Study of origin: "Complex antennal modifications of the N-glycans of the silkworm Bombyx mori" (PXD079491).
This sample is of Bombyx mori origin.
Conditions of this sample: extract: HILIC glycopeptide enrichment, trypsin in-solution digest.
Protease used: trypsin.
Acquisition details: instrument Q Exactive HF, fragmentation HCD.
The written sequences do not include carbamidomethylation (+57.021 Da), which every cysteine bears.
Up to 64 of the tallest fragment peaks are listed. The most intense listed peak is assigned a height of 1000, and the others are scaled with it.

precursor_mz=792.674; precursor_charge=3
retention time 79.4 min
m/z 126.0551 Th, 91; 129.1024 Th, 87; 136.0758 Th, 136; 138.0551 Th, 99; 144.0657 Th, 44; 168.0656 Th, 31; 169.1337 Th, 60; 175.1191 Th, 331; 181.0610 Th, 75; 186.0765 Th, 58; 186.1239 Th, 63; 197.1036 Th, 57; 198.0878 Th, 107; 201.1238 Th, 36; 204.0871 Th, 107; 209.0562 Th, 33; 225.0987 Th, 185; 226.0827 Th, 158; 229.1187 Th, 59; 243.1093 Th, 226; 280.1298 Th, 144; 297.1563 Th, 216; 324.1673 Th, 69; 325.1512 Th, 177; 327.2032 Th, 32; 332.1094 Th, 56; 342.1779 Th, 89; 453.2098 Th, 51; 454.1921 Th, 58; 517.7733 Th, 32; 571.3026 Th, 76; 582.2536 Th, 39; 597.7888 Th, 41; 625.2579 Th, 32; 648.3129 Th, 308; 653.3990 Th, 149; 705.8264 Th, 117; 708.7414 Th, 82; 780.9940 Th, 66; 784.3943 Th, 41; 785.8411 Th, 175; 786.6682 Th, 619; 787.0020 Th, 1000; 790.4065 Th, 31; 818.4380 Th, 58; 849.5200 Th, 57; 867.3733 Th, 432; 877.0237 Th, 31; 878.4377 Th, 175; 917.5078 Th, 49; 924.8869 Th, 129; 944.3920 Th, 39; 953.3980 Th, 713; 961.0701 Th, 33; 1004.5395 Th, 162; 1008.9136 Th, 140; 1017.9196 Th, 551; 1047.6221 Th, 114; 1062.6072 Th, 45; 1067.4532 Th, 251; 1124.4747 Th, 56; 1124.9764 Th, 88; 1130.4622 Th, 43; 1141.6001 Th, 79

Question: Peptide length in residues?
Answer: It contains 20 residues.

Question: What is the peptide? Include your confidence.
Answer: QNVEGDYCDTCRPGTYGLDR (prob. 0.99)

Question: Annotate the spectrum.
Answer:
136.0758  imm. Y
175.1191  y1
201.1238  internal-VE-CO
225.0987  b2-H2O
226.0827  b2-NH3
229.1187  internal-VE
243.1093  b2
324.1673  b3-H2O
325.1512  b3-NH3
342.1779  b3
453.2098  b4-H2O
454.1921  b4-NH3
517.7733  y9++
597.7888  y10++
625.2579  b6-H2O
648.3129  y11++
705.8264  y12++
785.8411  y13++
786.6682  precursor-H2O+++
787.0020  precursor-NH3+++
867.3733  y14++
878.4377  y8
924.8869  y15++
944.3920  y16-H2O++
953.3980  y16++
1008.9136  y17-H2O++
1017.9196  y17++
1067.4532  y18++
1124.4747  y19++
1124.9764  y19++ isotope
Probably co-isolated: SEDIHSVEIVGGSTR, 2+, precursor 793.40. Ions: b3 332.1094, b5 582.2536, y8 818.4380, y9 917.5078, y10 1004.5395, y11 1141.6001